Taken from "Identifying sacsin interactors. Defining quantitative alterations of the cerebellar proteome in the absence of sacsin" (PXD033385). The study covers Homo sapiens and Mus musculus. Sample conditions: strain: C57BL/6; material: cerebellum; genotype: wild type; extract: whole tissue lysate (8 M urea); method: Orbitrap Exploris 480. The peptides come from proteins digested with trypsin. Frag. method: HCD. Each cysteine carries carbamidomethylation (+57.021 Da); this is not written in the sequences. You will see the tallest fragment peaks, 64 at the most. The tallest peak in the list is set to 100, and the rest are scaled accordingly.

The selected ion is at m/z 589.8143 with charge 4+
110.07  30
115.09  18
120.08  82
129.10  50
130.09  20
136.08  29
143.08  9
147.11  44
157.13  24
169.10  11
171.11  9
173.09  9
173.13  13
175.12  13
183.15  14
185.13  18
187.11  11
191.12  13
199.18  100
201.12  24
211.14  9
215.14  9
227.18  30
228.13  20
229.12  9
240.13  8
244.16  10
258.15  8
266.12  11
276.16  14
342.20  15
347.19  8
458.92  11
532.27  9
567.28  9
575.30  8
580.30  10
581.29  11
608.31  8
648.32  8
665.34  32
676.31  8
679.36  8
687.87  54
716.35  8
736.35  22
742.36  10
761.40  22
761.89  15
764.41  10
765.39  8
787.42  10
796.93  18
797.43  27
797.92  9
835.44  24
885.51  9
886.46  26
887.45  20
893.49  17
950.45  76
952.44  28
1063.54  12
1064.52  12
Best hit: HQTLQGVAFPISRDAFQALEK
Est. probability: 0.90
Competing matches: none
Elemental formula: C106H166N30O31
Mass error: -2.3 ppm
Intensity explained: 40%
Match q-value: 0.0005
Species: Mus musculus
Precursor neutral mass: 2355.228 Da
Residues whose order the peaks leave open: H1-Q2, T3-Q5, P10-L19
Annotated peaks:
147.11  y1 +K
276.16  y2 +E
687.87  y12++
458.92  y12+++
761.40  y13++ +F
796.93  y14++ +A
266.12  b2 +HQ
608.31  b5 +TLQ
665.34  b6 +G
764.41  b7 +V
835.44  b8 +A
129.10  y1-H2O
130.09  y1-NH3
258.15  y2-H2O
679.36  y12-NH3++
648.32  b6-NH3
228.13  int(GVA)
110.07  immonium H
120.08  immonium F
797.43  y14++ iso1